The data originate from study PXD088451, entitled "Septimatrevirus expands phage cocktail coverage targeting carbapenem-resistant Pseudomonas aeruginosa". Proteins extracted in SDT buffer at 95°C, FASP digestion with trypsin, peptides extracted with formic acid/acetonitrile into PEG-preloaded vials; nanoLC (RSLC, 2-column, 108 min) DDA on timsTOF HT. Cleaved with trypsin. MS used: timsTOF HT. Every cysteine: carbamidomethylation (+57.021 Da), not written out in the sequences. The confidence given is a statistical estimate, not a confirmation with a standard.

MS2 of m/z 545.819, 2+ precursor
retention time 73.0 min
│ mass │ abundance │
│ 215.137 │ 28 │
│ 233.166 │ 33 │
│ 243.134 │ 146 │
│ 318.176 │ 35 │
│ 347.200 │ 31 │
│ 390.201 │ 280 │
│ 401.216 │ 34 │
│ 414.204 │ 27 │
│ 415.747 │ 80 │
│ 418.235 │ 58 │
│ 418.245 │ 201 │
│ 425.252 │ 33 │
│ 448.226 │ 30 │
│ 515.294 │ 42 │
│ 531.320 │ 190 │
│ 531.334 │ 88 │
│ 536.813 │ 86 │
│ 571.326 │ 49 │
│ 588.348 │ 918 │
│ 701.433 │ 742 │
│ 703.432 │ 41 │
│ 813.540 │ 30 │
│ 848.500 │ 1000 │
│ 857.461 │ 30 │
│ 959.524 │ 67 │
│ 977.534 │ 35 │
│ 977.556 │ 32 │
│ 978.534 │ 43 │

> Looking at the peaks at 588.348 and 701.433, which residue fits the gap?
The distance between the peaks is 113.085, which fits the residue mass of leucine or isoleucine (L/I), 113.084.

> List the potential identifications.
LEFLGIATAR, near certain

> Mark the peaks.
y8 848.500; y6 588.348; y7 701.433; b3 390.201; y4 418.245; y5 531.320; b2 243.134; precursor-H2O^2 536.813; y8-H2O^2 415.747; y9-H2O 959.524; y6-NH3 571.326; y9 iso1 978.534; y9 977.534; y4-NH3 401.216; y3 347.200; a2 215.137

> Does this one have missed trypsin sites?
None present.

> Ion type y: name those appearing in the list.
y3, y4, y5, y6, y7, y8 and y9.